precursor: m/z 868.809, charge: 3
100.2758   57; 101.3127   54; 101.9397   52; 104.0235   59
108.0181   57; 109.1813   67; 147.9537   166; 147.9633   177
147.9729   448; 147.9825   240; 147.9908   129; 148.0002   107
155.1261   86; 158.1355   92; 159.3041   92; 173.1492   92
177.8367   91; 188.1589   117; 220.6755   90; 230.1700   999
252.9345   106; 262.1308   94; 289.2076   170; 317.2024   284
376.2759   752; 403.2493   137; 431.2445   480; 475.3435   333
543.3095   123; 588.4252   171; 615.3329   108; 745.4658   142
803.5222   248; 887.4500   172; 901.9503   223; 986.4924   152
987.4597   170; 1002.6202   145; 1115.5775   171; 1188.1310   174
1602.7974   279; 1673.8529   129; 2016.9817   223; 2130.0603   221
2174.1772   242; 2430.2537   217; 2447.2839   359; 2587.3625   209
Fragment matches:
376.2759	y1
475.3435	y2
588.4252	y3
803.5222	y5
1002.6202	y7
2174.1772	y15
317.2024	b1
431.2445	b2
615.3329	b4
987.4597	b7
1602.7974	b10
1673.8529	b11
2016.9817	b14
2130.0603	b15
289.2076	a1
403.2493	a2
230.1700	intact tag
First choice: [TMT6plex]-SNPSENEEK[TMT6plex]EAQSQIVK[TMT6plex] (99%)
Modified residues: a TMT 6/10/11-plex tag on the N-terminus, a TMT 6/10/11-plex tag on K9 and a TMT 6/10/11-plex tag on K17 | Molecular formula: C102[13C]12H189N26[15N]3O39 | Theoretical neutral mass: 2603.4011 Da | Intensity explained: 54% | Cleavages seen: 10 of 16 | Observed mass: 2603.405 Da | Residues the ladder does not order: P3-S4, E5-E7, E8-E10, S13-Q14

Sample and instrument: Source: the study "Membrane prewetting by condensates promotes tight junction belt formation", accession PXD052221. Source organism: Canis lupus familiaris. Cleaved with trypsin. Measurements were performed with Orbitrap Fusion Lumos as the instrument.